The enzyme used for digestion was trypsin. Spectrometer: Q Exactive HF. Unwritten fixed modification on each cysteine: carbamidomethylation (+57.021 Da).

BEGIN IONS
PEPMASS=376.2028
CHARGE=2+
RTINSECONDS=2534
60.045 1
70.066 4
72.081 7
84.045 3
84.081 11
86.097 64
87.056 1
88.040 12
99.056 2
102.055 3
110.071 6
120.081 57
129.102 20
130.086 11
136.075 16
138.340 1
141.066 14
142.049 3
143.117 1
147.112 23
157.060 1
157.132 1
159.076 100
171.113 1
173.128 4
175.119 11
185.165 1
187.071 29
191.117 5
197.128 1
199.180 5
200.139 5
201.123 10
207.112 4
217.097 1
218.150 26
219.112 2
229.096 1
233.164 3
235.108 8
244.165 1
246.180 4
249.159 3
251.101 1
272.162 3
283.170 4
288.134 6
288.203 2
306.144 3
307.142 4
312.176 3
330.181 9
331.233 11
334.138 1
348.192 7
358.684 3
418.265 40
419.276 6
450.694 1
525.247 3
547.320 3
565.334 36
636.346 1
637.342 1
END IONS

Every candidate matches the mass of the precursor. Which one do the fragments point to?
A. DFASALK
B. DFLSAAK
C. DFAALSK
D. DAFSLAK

Answer: D
How many b and y ions does each candidate match? 4 for A, 2 for B, 3 for C and 8 for D.

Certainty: secure
Annotated peaks: 159.076: a2, 86.097: imm. L/I, 120.081: imm. F, 418.265: y4, 565.334: y5, 187.071: b2, 218.150: y2, 147.112: y1, 129.102: y1-H2O, 88.040: a1, 84.081: imm. K-NH3, 130.086: y1-NH3, 331.233: y3, 201.123: y2-NH3, 330.181: internal-FSL-H2O, 235.108: internal-FS, 348.192: internal-FSL, 191.117: internal-AF-CO, 200.139: y2-H2O, 207.112: internal-FS-CO, 283.170: y5++, 272.162: internal-SLA, 306.144: a3, 547.320: y5-H2O, 219.112: internal-AF, 334.138: b3, 60.045: imm. S, 217.097: internal-FS-H2O